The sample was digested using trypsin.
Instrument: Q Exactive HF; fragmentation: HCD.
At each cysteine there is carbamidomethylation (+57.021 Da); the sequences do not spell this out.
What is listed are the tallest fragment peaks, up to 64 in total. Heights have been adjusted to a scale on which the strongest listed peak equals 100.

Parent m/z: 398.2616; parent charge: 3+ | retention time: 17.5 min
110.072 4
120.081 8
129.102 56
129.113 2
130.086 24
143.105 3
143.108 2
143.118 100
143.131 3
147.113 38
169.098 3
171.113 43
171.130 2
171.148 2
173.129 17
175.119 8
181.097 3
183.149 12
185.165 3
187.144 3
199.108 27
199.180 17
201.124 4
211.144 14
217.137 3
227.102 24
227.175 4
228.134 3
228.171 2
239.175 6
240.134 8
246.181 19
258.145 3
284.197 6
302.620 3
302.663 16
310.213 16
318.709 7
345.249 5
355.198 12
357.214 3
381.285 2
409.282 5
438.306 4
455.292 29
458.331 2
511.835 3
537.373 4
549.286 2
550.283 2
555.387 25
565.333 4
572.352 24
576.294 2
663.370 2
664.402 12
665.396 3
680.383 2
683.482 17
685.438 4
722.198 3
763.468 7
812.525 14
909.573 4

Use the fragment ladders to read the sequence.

Precursor neutral mass is 1191.763 Da (m/z 398.2616, charge state 3+).

y series, read from the C-terminus, starting from water plus a proton (19.018):
y1 147.113: +128.095 = K
y2 246.181: +99.068 = V
y3 345.249: +99.068 = V
y4 458.331: +113.082 = L/I
y5 555.387: +97.056 = P
y6 683.482: +128.095 = K
y7 812.525: +129.043 = E
y8 909.573: +97.048 = P
Step from the final y ion to the whole peptide (MH+): 283.20 = an unassigned stretch

Here is the b series, read from the N-terminus and starting from a proton (1.007):
b2 171.113: +170.106 = a gap that could be A + V, or G + L/I
b3 284.197: +113.084 = L/I

Combined: <gap 170.106>LPEKPLVVK. These steps give only the mass of each gap. L is written for L/I.

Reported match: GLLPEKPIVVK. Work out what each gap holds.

170.106 = GL (calculated 170.106)
Its calculated mass is 1191.759 Da, and the precursor gives 1191.763.

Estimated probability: 99%
Interpreted peaks:
143.118	a2
129.102	y1-H2O
171.113	b2
147.113	y1
455.292	y8++
199.108	internal PE-CO
555.387	y5
227.102	internal PE
130.086	y1-NH3
246.181	y2
199.180	internal LL-CO
173.129	y3++
683.482	y6
310.213	internal PIV
211.144	internal LP
812.525	y7
664.402	internal PEKPIV
183.149	internal LP-CO
355.198	internal PEK
240.134	internal EK-H2O
284.197	b3
409.282	internal PIVV
345.249	y3
227.175	internal LL
909.573	y8
438.306	internal KPIV
565.333	internal PEKPI
511.835	y9++
258.145	internal EK
458.331	y4
228.171	y2-H2O